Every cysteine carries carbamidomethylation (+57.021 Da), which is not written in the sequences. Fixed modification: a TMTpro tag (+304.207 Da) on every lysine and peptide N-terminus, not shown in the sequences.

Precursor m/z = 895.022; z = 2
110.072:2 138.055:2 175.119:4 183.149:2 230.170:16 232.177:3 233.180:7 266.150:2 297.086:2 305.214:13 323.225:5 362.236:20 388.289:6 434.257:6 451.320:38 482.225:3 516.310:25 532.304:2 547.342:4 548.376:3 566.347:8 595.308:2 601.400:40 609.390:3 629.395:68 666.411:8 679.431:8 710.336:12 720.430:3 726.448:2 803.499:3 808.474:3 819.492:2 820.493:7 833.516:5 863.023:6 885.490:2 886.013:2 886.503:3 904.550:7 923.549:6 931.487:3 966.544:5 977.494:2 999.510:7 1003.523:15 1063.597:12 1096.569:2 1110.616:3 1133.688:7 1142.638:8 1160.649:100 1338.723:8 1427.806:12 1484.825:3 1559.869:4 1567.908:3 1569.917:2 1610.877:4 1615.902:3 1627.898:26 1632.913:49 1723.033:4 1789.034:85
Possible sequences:
1) GPGLPPASELDK	99%
Elemental formula: C68[13C]14H135N15[15N]4O24; Share of listed intensity explained: 64%; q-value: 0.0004; Organism: Python bivittatus; Precursor neutral mass: 1788.029 Da; Order not shown by the fragments: P2-G3, A7-S8
Assignments: 266.150 = internal-PPA | 305.214 = tag ion | 362.236 = b1+ | 451.320 = y1+ | 482.225 = internal-PPASE | 516.310 = b3+ | 532.304 = y7++ | 566.347 = y2+ | 595.308 = internal-PPASEL | 601.400 = a4+ | 629.395 = b4+ | 679.431 = y3+ | 726.448 = b5+ | 808.474 = y4+ | 886.013 = precursor-H2O++ | 886.503 = precursor-NH3++ | 966.544 = y6+ | 1063.597 = y7+ | 1110.616 = b9+ | 1142.638 = y8-H2O+ | 1160.649 = y8+ | 1338.723 = b11+ | 1427.806 = y11+ | 1789.034 = precursor+

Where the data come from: Taxon: Python bivittatus. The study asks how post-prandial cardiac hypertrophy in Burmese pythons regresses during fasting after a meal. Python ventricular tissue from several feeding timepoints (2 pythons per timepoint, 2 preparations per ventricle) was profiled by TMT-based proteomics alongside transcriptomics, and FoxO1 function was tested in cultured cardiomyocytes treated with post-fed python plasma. Proteins were cut into peptides with trypsin. What were the spectra measured on? Q Exactive HF-X. Note that fragments of known charge are reported as if singly charged.